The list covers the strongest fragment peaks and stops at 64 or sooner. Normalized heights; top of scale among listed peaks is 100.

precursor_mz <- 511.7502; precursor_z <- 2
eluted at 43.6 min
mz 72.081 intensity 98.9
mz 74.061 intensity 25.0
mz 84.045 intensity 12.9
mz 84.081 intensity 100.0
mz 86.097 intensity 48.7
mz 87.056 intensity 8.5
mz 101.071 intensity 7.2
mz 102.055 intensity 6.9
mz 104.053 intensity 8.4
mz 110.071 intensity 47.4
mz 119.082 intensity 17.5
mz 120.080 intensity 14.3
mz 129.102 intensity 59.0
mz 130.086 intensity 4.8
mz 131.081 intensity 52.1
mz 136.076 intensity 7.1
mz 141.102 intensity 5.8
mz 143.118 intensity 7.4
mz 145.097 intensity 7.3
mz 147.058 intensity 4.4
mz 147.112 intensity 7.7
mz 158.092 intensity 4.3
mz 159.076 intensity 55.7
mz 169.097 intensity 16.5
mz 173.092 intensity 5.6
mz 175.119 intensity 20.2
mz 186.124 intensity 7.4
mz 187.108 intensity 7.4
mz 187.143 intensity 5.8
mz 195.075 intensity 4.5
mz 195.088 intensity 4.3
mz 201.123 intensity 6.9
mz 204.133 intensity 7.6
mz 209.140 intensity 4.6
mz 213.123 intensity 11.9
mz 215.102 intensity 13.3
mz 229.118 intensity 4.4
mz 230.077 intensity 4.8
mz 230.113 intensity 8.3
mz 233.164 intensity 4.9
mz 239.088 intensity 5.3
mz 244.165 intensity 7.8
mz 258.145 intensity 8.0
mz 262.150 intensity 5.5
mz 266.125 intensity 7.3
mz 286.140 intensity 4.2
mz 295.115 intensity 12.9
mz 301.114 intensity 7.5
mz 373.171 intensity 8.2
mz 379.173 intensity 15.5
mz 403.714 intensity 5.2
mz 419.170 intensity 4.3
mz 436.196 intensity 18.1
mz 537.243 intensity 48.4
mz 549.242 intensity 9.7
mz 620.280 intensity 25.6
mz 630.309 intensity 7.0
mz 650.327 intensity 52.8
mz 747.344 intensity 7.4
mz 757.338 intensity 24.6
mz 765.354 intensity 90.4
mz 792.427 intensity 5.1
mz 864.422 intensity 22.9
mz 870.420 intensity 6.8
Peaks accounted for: 175.119 (y1 +R), 262.150 (y2 +S), 436.196 (y3 +C(pam)), 537.243 (y4 +T), 650.327 (y5 +L), 765.354 (y6 +D), 864.422 (y7 +V), 159.076 (b2 +SA), 258.145 (b3 +V), 373.171 (b4 +D), 158.092 (y1-NH3), 419.170 (y3-NH3), 747.344 (y6-H2O), 131.081 (a2), 187.108 (internal VD-CO), 201.123 (internal DL-CO), 215.102 (internal VD), 229.118 (internal DL), 286.140 (internal AVD), 72.081 (V immonium), 74.061 (T immonium), 86.097 (L/I immonium)
Proposed peptide: SAVDLTC(pam)SR (90%)
Mods: propionamide on C7; Chemical formula: C40H71N13O16S; Theoretical neutral mass: 1021.4862 Da; Error: -0.4 ppm; Share of listed intensity explained: 52%; Bonds covered: 7 of 8; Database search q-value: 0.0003; Organism: Mus musculus; Measured neutral mass: 1021.486 Da; Order taken from the database: S1-A2

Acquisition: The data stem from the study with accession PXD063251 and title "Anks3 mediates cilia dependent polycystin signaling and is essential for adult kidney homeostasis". Sample origin: Mus musculus. The sample: strain: Pkd1 flox/flox; Pax8rtTA; TetOCre; material: primary kidney cell culture; extract: anti-Anks3 immunoprecipitate, 75 kDa gel band. Proteins were proteolysed with trypsin. The mass spectrometer was Q Exactive Plus.